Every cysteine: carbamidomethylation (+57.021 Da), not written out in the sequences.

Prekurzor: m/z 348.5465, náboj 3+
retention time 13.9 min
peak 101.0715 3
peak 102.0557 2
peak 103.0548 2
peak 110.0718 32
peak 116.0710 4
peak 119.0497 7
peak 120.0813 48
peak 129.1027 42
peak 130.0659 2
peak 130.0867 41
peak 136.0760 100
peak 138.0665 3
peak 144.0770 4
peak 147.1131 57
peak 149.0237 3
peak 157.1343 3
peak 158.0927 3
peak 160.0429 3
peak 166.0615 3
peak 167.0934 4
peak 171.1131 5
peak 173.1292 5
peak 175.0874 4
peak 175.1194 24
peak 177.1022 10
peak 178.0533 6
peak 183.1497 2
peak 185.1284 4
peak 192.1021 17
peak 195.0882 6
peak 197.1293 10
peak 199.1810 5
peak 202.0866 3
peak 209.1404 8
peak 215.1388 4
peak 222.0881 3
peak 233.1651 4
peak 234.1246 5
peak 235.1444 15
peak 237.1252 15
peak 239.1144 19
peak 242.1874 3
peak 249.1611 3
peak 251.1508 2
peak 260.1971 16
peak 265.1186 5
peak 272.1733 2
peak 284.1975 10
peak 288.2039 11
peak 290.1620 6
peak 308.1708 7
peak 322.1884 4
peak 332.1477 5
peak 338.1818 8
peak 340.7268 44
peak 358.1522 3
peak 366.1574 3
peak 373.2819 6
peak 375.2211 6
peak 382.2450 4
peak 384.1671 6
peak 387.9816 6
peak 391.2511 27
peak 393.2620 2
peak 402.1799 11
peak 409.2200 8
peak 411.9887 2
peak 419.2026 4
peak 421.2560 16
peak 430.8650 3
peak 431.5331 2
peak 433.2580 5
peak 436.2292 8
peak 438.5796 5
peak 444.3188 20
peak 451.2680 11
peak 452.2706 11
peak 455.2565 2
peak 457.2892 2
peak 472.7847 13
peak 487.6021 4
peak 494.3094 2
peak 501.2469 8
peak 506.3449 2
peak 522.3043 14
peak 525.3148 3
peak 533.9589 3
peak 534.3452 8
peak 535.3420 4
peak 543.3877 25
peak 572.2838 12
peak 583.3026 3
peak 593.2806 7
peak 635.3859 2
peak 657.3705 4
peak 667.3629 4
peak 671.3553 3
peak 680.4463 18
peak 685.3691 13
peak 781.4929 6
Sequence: VYTHVALIK
Probability correct: 99%
PTMs: none | Formula: C50H82N12O12 | Monoisotopic mass: 1042.6175 Da | Precursor mass error: +0.1 ppm | Bond coverage: 8 of 8 | Species: Plasmodium falciparum
What each peak is: y1 = 147.1131, y2 = 260.1971, y3 = 373.2819, y4 = 444.3188, y5 = 543.3877, y6 = 680.4463, y6^2 = 340.7268, y7 = 781.4929, y7^2 = 391.2511, y8^2 = 472.7847, b4 = 501.2469, b6 = 671.3553, y1-H2O = 129.1027, y1-NH3 = 130.0867, y2-H2O = 242.1874, y7-H2O^2 = 382.2450, a2 = 235.1444, internal-AL-CO = 157.1343, internal-VA = 171.1131, internal-AL = 185.1284, internal-YT-CO = 237.1252, internal-TH = 239.1144, internal-YT = 265.1186, internal-VAL = 284.1975, internal-HVA = 308.1708, internal-THV = 338.1818, internal-YTH-H2O = 384.1671, internal-YTH = 402.1799, internal-THVA = 409.2200, internal-HVAL = 421.2560, imm(H) = 110.0718, imm(Y) = 136.0760

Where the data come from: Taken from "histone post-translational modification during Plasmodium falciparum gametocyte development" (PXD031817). Source organism: Plasmodium falciparum 3D7. Sample details: strain: 3D7; material: gametocytes; extract: acid-extracted histones, in-gel digest. Peptides were produced with trypsin as the protease. The instrument used was Q Exactive Plus.